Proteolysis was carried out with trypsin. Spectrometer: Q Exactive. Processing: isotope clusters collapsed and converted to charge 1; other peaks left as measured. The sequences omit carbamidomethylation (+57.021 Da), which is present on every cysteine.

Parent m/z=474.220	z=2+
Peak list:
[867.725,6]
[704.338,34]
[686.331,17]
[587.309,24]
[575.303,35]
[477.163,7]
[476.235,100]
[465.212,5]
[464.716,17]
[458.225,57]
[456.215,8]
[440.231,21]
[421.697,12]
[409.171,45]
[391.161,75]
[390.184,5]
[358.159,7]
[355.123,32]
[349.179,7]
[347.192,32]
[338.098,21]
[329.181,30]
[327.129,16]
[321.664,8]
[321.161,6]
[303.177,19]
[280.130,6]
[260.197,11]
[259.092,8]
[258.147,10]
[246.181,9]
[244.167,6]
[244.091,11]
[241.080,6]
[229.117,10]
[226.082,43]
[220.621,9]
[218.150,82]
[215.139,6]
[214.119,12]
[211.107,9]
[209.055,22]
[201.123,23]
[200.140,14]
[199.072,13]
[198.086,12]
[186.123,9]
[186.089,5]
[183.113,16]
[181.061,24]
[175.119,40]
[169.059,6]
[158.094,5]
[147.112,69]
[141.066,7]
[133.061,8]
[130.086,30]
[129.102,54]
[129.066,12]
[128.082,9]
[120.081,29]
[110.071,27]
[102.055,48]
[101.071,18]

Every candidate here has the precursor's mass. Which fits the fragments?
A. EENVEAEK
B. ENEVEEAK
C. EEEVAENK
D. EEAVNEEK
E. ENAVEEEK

Chosen: B (ENEVEEAK).

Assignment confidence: 0.99
Assigned peaks: a_1 at 102.06, y_1-H2O at 129.10, y_1-NH3 at 130.09, y_1 at 147.11, y_2-H2O at 200.14, y_2-NH3 at 201.12, int(EV-H2O) at 211.11, y_2 at 218.15, b_2-H2O at 226.08, int(EV) at 229.12, int(EE-H2O) at 241.08, b_2 at 244.09, int(EE) at 259.09, y_3-H2O at 329.18, y_3 at 347.19, b_3-H2O at 355.12, int(EVE) at 358.16, y_4-H2O at 458.23, parent-H2O²⁺ at 465.21, y_4 at 476.24, y_5 at 575.30, y_6-H2O at 686.33, y_6 at 704.34